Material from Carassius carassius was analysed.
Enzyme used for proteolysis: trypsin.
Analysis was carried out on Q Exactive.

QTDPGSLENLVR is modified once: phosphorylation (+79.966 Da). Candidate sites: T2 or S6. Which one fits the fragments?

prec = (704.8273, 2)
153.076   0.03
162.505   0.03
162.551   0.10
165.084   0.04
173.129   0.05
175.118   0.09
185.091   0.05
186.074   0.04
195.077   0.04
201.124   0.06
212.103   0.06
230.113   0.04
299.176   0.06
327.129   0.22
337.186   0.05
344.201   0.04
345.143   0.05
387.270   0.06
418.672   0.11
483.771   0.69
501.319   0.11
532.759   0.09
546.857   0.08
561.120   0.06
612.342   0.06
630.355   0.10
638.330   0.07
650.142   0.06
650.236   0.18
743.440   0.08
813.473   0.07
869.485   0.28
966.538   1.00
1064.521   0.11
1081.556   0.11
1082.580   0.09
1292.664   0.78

S6 is the site: QTDPGS(+79.97)LENLVR. b3 at 345.143, y9²⁺ at 532.759 and y9 at 1064.521: consistent with S6, not with T2.

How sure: 0.99
Peak assignments:
y1	175.118
b2-H2O	212.103
b2	230.113
b3-H2O	327.129
b3	345.143
y3	387.270
y9-H3PO4²⁺	483.771
y4	501.319
y9²⁺	532.759
y5-H2O	612.342
y5	630.355
y6	743.440
y8-H3PO4	869.485
y9-H3PO4	966.538
y9	1064.521
y10-H3PO4	1081.556